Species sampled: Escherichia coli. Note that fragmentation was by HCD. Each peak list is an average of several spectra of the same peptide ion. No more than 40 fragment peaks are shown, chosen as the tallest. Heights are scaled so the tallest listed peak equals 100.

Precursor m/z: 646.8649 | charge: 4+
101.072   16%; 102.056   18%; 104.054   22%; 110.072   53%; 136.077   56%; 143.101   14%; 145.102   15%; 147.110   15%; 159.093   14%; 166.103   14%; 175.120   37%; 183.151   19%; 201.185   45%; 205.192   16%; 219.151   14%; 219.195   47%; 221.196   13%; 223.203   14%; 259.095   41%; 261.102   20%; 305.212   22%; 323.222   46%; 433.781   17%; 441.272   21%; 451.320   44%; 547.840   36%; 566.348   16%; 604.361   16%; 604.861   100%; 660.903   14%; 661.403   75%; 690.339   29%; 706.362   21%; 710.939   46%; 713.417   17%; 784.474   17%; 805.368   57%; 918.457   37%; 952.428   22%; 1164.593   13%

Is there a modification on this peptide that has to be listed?
Yes. Reportable: an iTRAQ 8-plex tag on the N-terminus, an iTRAQ 8-plex tag on K2, deamidation on N11 and carbamidomethylation on C12.

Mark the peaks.
175.120 is y1, 690.339 is y5, 805.368 is y6, 918.457 is y7, 1164.593 is y9, 433.781 is b2²⁺, 547.840 is b4²⁺, 604.861 is b5²⁺, 661.403 is b6²⁺, 710.939 is b7²⁺, 784.474 is b8²⁺, 101.072 is Q immonium, 102.056 is E immonium, 305.212 is tag ion

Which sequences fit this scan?
  [+304.2054]-EK[+304.2054]LDNLVFVIN[+0.9840]C[+57.0215]NLQR - 95%

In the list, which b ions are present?
b2, b4, b5, b6, b7 and b8.

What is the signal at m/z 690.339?
m/z 690.339 is labelled y5, which refers to the last 5 residues (CNLQR), charge 1+.

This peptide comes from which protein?
Pyruvate dehydrogenase E1 component (aceE, P0AFG8), residues 249 to 264.